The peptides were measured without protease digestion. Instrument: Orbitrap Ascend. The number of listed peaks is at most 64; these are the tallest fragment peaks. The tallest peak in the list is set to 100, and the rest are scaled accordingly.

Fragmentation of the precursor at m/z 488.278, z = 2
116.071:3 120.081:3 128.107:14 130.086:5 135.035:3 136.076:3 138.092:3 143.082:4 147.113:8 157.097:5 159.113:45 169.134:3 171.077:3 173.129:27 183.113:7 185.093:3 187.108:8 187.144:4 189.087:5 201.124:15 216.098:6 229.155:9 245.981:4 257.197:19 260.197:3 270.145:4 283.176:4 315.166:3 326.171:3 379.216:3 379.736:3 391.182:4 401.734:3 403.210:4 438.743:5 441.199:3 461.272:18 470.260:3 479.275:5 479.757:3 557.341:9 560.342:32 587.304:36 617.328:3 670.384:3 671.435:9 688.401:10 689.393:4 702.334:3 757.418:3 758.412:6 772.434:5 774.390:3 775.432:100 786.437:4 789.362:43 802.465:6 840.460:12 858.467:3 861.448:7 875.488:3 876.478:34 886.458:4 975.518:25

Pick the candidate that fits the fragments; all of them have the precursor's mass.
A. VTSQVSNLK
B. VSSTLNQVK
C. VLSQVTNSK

Answer: A

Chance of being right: 99%
Marked peaks: 147.113 is y1, 260.197 is y2, 461.272 is y4, 560.342 is y5, 688.401 is y6, 775.432 is y7, 876.478 is y8, 438.743 is y8 2+, 201.124 is b2, 130.086 is y1-NH3, 670.384 is y6-H2O, 757.418 is y7-H2O, 758.412 is y7-NH3, 379.216 is y7-H2O 2+, 858.467 is y8-H2O, 183.113 is b2-H2O, 270.145 is b3-H2O, 173.129 is a2, 479.275 is precursor-H2O 2+, 159.113 is VS-CO internal, 171.077 is TS-H2O internal, 187.108 is VS internal, 189.087 is TS internal, 216.098 is SQ internal, 315.166 is SQV internal